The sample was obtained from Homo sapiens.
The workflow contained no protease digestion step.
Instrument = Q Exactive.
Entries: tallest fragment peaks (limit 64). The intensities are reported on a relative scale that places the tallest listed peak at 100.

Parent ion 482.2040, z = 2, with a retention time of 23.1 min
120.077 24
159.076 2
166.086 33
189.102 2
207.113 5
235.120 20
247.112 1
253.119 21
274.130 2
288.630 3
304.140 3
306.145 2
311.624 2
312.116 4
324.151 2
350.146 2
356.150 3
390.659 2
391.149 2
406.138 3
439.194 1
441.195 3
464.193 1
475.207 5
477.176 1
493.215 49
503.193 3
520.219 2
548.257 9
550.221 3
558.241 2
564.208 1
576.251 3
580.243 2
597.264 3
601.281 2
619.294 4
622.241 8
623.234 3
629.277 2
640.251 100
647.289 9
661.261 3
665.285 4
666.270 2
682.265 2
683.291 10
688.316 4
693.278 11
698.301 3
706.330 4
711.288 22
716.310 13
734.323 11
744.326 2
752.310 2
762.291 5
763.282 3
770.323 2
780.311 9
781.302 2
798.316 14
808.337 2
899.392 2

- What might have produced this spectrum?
  HPSGNM(+15.99)ASF (almost certain, 99%)

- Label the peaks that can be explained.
    166.086 y1
  253.119 y2
  324.151 y3
  235.120 b2
  493.215 b5
  247.112 b5^2
  640.251 b6
  711.288 b7
  356.150 b7^2
  798.316 b8
  306.145 y3-H2O
  665.285 y7-CH4SO
  808.337 y8-H2O
  304.140 b3-H2O
  475.207 b5-H2O
  576.251 b6-CH4SO
  622.241 b6-H2O
  311.624 b6-H2O^2
  312.116 b6-NH3^2
  647.289 b7-CH4SO
  693.278 b7-H2O
  734.323 b8-CH4SO
  780.311 b8-H2O
  781.302 b8-NH3
  390.659 b8-H2O^2
  391.149 b8-NH3^2
  683.291 a7
  770.323 a8
  159.076 int AS
  406.138 int SGNM(+15.99)
  503.193 int PSGNM(+15.99)

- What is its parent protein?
  Retinoic acid receptor RXR-alpha (RXRA, P19793), residues 122 to 130.

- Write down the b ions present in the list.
  b2, b5, b6, b7 and b8.

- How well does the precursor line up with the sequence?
  The m/z calculates to 482.2031, so the error is +1.9 ppm.